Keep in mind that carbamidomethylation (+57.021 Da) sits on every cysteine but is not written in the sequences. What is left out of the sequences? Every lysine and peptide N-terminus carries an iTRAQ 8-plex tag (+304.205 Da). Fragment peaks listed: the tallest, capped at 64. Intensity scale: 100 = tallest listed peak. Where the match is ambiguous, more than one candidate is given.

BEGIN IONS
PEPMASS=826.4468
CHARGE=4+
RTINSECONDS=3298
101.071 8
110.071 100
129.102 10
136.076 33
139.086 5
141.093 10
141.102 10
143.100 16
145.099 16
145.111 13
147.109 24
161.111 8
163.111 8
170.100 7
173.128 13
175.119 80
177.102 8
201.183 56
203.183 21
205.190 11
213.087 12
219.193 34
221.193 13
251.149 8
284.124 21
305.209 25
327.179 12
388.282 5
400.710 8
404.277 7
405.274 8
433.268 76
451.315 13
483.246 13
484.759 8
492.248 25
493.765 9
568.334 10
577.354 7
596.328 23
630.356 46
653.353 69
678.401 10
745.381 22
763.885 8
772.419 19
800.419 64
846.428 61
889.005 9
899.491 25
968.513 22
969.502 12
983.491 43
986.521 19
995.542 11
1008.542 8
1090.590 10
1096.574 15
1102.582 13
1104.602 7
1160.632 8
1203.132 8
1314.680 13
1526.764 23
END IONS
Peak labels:
175.119,y1 +R
630.356,y5
745.381,y6 +D
846.428,y7 +T
983.491,y8 +H
492.248,y8^2
1096.574,y9 +L
1314.680,y11 +AF
1526.764,y13 +PD
763.885,y13^2
1008.542,y15^2 +GK
1102.582,y17^2 +TS
433.268,b1 +Q
596.328,b2 +Y
653.353,b3 +G
800.419,b4 +F
899.491,b5 +V
986.521,b6 +S
889.005,b11^2
1160.632,b16^2
483.246,y8-H2O^2
968.513,b6-H2O
969.502,b6-NH3
405.274,a1
568.334,a2
213.087,int. PD
251.149,int. LH
284.124,int. PDA
101.071,immonium Q
110.071,immonium H
136.076,immonium Y
Best hit: QYGFVSITSGKPDAFLHTDNILDR [99%]
Mods: only the fixed ones | Elemental formula: C135[13C]14H232N38[15N]2O44 | Mass error: +0.7 ppm | Cleavages seen: 16 of 23 | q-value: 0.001 | From protein: CSD domain-containing protein (PCOR1329_LOCUS16692, A0ABN9R257) | Location: 17-40 | Measured neutral mass: 3301.758 Da

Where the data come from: The biological source of the sample is Prorocentrum donghaiense. The study asks how temperature changes the proteome of the marine dinoflagellate Prorocentrum donghaiense. Cultures were acclimated semi-continuously at 19, 22, 25 and 28 °C, and two biological replicates per temperature were combined in one iTRAQ 8-plex set that was fractionated before LC-MS/MS. Trizol protein extraction, reduction/alkylation, trypsin digestion, C18 desalting, iTRAQ 8-plex labelling, high-pH reversed-phase fractionation, nano-LC-MS/MS on a Q Exactive. The sample: material: cells; medium: K medium in filtered seawater (30 psu); itraq mix: 19, 22, 25 and 28 °C, two biological replicates each. The protease used was trypsin. The instrument in this experiment was Q Exactive; ions were fragmented by HCD.